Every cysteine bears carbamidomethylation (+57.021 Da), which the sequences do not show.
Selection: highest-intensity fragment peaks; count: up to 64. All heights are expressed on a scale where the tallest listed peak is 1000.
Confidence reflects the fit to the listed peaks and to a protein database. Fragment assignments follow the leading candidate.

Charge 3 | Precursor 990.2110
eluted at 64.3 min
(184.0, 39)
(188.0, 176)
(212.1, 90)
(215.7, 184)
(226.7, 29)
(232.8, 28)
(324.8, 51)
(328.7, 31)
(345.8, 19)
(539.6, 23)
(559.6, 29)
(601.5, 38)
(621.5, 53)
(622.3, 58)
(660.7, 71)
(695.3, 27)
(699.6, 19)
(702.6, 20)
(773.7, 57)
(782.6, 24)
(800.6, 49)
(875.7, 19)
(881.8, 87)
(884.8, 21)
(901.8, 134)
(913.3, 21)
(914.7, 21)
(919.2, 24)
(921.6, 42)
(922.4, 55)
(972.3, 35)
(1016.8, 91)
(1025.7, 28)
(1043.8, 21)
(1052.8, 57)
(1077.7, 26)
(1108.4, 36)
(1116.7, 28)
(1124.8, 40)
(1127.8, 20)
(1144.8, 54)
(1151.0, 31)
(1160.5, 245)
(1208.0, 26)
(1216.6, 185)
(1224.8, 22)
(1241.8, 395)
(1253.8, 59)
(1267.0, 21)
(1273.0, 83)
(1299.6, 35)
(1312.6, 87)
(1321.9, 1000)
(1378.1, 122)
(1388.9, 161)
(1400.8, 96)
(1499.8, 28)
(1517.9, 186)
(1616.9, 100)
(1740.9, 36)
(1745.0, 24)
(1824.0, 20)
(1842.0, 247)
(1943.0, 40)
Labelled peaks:
559.6	y5
621.5	y11^2+
660.7	y6
695.3	y12^2+
773.7	y7
884.8	y8-NH3
901.8	y8
919.2	y24^3+
921.6	y16^2+
972.3	y17^2+
1016.8	y9
1025.7	b18-H2O^2+
1144.8	y10
1216.6	y21^2+
1241.8	y11
1273.0	y22^2+
1312.6	y23-H2O^2+ or b23^2+
1378.1	y24^2+
1388.9	y12
1499.8	y13-H2O
1517.9	y13
1616.9	y14
1745.0	y15
1842.0	y16
1943.0	y17
Peptide call: TIIPLISQCTPKVEFPQDQLTTLIGR - 99%
Error: +0.3 ppm; Matched intensity: 44%; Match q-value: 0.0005; Protein match: Malate dehydrogenase (MDH2, A0ABM5EMH6); Location: 204-229; Organism: Pogona vitticeps; Neutral mass: 2967.611 Da

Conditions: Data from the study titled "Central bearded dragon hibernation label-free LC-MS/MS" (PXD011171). The sample was prepared from Pogona vitticeps. Peptides were produced with trypsin as the protease. Instrument: Orbitrap Fusion Lumos. Fragments were measured at unit resolution, so match them within 0.5 m/z.